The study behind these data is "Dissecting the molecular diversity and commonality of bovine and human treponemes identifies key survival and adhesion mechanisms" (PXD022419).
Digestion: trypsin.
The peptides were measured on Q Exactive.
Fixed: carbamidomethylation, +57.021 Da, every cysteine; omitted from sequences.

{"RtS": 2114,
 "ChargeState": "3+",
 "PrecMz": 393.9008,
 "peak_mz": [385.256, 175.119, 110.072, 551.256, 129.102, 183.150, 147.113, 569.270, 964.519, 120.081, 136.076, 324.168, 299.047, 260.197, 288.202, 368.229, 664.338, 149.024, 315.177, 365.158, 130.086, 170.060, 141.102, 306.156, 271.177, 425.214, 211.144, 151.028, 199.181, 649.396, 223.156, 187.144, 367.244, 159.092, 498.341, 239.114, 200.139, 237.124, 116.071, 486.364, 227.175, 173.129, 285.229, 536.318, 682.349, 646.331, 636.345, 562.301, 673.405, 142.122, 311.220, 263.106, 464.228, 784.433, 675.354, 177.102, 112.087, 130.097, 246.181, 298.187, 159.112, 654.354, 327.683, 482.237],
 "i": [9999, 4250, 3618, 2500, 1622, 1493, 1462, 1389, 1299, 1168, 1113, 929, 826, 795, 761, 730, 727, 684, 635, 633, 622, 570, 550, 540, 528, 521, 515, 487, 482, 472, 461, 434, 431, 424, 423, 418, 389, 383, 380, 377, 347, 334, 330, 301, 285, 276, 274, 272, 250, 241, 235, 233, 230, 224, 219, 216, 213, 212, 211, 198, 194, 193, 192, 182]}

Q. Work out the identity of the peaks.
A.
ion	m/z
y1	175.12
y2	288.20
y3	385.26
y4	498.34
b3	324.17
b4	425.21
b5	482.24
b6	569.27
b7	682.35
y2-NH3	271.18
y3-H2O	367.24
y3-NH3	368.23
b3-H2O	306.16
b5-H2O	464.23
b6-H2O	551.26
b7-H2O	664.34
a2	159.11
a7	654.35
IP-CO internal	183.15
II-CO internal	199.18
IP internal	211.14
II internal	227.18
HT internal	239.11
immonium H	110.07
immonium R-NH3	112.09

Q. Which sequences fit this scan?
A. SVHTGSIIPIR (prob. 99%)